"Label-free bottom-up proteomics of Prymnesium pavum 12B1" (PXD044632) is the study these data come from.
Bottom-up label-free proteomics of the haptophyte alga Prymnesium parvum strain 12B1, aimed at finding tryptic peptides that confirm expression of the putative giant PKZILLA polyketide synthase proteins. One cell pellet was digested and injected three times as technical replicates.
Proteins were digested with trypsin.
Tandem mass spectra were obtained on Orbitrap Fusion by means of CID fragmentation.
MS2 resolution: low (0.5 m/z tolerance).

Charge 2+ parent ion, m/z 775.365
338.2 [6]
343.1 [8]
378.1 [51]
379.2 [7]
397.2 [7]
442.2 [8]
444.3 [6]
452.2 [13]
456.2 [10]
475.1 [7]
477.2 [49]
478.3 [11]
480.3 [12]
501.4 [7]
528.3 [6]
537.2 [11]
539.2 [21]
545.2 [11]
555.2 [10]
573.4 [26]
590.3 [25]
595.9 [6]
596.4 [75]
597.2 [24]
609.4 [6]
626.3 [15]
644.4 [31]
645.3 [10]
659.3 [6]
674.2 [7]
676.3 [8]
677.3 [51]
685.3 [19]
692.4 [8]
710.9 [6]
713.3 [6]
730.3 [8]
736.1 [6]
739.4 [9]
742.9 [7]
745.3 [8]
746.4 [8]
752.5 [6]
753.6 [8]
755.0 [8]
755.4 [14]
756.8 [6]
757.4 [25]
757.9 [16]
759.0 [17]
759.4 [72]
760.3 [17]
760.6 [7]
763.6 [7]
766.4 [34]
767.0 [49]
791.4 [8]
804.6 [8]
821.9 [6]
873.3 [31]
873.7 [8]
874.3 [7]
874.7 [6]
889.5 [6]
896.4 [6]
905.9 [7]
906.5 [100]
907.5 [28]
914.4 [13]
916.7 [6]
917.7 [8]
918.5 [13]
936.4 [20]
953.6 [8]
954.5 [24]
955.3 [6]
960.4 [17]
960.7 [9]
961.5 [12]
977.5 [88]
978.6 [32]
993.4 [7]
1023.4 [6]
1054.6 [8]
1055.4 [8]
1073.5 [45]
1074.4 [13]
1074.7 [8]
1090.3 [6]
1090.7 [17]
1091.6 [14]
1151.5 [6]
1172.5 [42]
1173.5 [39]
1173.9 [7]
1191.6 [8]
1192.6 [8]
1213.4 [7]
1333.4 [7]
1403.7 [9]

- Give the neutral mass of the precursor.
  (m/z − 1.00728) × 2 = 1548.715 Da.

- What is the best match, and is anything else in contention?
  VDGSTLAFYGSNYR, confident, 99%

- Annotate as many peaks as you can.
  y2 338.2 | b5-H2O 442.2 | y3 452.2 | y4 539.2 | b6 573.4 | y5 596.4 | y5 13C 597.2 | b7-H2O 626.3 | b7 644.4 | b7 13C 645.3 | y6 759.4 | y6 13C 760.3 | precursor-H2O^2 766.4 | b8 791.4 | y7-NH3 889.5 | y7 906.5 | y7 13C 907.5 | b9-H2O 936.4 | b9 954.5 | y8 977.5 | y8 13C 978.6 | y9 1090.7 | y9 13C 1091.6 | y10 1191.6 | y10 13C 1192.6

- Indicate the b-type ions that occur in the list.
  b6, b7, b8 and b9.

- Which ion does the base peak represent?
  Ion: y7. m/z: 906.5. Corresponds to the last 7 residues (FYGSNYR), charge 1+.

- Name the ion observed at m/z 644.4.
  Ion: b7. m/z: 644.4. Corresponds to the first 7 residues (VDGSTLA), charge 1+.